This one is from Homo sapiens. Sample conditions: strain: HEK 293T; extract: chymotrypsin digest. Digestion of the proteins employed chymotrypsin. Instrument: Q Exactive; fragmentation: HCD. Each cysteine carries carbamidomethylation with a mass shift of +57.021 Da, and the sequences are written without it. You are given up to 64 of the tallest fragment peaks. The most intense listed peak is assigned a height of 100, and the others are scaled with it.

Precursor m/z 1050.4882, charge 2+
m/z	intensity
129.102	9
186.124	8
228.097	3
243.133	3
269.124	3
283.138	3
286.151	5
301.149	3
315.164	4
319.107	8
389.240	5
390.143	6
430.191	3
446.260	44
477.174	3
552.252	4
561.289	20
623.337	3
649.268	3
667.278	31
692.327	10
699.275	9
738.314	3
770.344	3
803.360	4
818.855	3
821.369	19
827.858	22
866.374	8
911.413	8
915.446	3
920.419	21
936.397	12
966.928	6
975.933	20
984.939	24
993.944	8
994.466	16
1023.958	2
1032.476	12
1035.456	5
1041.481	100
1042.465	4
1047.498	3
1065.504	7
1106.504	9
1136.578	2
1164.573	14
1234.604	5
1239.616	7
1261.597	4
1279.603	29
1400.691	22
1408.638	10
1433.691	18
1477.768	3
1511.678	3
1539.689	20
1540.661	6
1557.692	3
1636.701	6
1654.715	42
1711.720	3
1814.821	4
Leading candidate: ERHEDAQKAVDEMN(+0.98)GKEL
Confidence in the match: high
Other possibilities: nothing close
Chemical formula: C85H138N26O34S
Monoisotopic mass: 2098.9589 Da
Intensity explained: 83%
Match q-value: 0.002
Residues the ladder does not order: E1-R2, H3-E4
Marked peaks:
186.12 → internal GK
243.13 → y2-18
269.12 → b2-17
286.15 → b2
301.15 → internal N(+0.98)GK
315.16 → internal GKE
389.24 → y3
430.19 → internal N(+0.98)GKE
446.26 → y4
552.25 → b4
561.29 → y5
649.27 → b5-18
667.28 → b5
692.33 → y6
738.31 → b6
770.34 → b13^2
803.36 → y7-18
818.86 → b14-18^2
821.37 → y7
827.86 → b14^2
866.37 → b7
911.41 → b16-18^2
920.42 → b16^2
936.40 → y8
975.93 → b17-18^2
984.94 → b17^2
994.47 → b8
1035.46 → y9
1041.48 → prec-18^2
1047.50 → b9-18
1065.50 → b9
1106.50 → y10
1136.58 → a10
1164.57 → b10
1234.60 → y11
1261.60 → b11-18
1279.60 → b11
1408.64 → b12
1433.69 → y13
1539.69 → b13
1636.70 → b14-18
1654.72 → b14
1711.72 → b15
1814.82 → y16